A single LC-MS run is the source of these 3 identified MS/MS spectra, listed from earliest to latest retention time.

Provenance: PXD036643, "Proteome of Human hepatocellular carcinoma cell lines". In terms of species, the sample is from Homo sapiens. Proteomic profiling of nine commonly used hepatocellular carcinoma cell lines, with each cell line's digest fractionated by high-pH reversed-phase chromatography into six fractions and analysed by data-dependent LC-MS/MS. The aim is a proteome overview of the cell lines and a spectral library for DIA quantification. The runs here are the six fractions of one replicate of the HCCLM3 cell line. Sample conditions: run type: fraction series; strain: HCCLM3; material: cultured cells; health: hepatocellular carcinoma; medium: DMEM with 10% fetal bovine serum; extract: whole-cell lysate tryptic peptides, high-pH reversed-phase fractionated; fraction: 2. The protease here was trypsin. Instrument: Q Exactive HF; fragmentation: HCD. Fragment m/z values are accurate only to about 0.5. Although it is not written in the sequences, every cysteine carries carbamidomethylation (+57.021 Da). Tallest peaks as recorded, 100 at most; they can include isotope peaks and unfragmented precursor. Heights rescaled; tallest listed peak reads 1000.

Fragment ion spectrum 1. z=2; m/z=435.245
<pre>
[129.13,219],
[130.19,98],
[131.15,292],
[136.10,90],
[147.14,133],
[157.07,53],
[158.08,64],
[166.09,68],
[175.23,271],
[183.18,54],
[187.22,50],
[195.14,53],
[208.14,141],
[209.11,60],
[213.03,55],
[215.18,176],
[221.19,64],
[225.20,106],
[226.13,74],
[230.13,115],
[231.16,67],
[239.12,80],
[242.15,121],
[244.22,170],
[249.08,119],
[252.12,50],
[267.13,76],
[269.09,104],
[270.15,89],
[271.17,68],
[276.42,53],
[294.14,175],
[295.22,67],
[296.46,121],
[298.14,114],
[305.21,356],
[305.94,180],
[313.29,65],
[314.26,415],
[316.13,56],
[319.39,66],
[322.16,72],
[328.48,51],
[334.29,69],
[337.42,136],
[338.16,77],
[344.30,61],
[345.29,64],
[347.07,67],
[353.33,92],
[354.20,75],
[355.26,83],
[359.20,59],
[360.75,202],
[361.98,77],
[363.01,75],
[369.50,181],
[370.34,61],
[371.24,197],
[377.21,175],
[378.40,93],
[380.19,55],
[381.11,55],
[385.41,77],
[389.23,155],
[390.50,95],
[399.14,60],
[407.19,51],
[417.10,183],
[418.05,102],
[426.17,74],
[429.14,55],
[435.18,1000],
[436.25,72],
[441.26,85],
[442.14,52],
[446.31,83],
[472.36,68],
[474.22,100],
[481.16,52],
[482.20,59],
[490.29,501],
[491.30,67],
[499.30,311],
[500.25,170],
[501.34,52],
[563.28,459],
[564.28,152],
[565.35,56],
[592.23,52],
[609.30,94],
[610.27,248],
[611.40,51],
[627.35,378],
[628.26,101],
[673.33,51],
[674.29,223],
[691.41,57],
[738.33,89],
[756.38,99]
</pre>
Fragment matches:
y1 +K 147.14
y4 +QHS 499.30
y6 +KE 756.38
b2 +LK 242.15
y1-H2O 129.13
b2-NH3 225.20
y3 or b3 371.24
prec-H2O(2+) 426.17
Plausible peptides:
1) LKEQHSK [fairly high]
Bonds covered: 4 of 6
Source protein: FGFR1 oncogene partner 2 (FGFR1OP2, Q9NVK5)

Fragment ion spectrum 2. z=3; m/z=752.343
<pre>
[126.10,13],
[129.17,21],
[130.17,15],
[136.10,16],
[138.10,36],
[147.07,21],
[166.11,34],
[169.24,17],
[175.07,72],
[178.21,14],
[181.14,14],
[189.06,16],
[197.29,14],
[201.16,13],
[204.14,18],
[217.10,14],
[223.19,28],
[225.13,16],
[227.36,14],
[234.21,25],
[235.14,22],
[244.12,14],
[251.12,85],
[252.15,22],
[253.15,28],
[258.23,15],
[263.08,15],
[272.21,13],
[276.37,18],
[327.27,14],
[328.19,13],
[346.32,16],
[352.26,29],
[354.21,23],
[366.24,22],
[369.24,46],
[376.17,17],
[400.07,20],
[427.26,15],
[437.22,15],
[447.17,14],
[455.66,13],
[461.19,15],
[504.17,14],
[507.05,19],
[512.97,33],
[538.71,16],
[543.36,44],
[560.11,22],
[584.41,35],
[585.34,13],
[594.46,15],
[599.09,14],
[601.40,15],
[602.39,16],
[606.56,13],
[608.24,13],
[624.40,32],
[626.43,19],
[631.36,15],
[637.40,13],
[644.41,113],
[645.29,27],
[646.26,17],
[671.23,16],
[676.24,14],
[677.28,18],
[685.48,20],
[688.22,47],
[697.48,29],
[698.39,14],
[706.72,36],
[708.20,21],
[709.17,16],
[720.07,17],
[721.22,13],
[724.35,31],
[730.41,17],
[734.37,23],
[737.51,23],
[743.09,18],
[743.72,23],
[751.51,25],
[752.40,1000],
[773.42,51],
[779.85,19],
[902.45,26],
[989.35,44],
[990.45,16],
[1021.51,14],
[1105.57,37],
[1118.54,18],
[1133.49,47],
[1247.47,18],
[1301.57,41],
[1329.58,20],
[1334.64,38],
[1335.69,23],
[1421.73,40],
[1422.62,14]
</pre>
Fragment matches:
y1 +R 175.07
y2 +P 272.21
y3 +P 369.24
y5 +SS 543.36
y6 +T 644.41
y7 +E 773.42
y8 +E 902.45
y9 +S 989.35
y10 +E 1118.54
y11 +E 1247.47
y11(2+) 624.40
y12 +S 1334.64
y13 +S 1421.73
y14(2+) +H 779.85
b2 +LH 251.12
b2(2+) 126.10
b3 +D 366.24
b5 +FL 626.43
b6 +A 697.48
b12(2+) 677.28
y3-NH3 352.26
a2 223.19
y6 M+1 645.29
b6 M+1 698.39
y9 M+1 990.45
y13 M+1 1422.62
Plausible peptides:
1) LHDFLAHSSEESEETSSPPR [high]
Bonds covered: 16 of 19
Source protein: Transcriptional regulator ATRX (ATRX, P46100)

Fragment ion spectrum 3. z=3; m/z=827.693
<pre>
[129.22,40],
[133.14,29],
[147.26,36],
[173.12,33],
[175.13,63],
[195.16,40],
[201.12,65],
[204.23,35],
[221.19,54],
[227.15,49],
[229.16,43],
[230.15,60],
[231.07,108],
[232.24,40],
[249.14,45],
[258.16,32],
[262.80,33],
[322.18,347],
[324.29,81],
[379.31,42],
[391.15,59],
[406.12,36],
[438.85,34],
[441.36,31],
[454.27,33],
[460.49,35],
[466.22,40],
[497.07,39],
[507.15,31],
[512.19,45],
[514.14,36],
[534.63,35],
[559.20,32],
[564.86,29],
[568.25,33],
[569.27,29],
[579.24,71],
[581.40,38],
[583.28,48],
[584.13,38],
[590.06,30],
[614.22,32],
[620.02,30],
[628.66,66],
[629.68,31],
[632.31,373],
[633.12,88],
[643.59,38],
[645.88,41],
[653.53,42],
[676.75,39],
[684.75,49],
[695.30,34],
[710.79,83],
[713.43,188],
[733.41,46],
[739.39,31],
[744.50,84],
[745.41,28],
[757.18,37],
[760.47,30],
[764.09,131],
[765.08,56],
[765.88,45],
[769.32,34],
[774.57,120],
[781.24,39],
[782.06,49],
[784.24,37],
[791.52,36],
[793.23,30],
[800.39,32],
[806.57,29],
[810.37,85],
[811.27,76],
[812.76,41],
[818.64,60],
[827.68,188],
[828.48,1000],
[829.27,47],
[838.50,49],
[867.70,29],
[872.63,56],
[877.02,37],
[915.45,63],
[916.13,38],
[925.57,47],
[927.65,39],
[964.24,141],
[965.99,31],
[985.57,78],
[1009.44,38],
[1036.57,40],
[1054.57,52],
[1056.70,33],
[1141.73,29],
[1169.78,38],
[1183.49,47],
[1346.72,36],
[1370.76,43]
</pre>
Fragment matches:
y1 +R 175.13
y4 +GPH 466.22
y6 +SW 739.39
y7 +A 810.37
y8 +D 925.57
y9 +E 1054.57
y10 +E 1183.49
y13(2+) +EHW 818.64
y16(2+) +PPP 964.24
Plausible peptides:
1) ACPPEPPPEHWEEDASWGPHR [high]
Bonds covered: 9 of 20
Source protein: Beta-1,4-galactosyltransferase 7 (B4GALT7, Q9UBV7)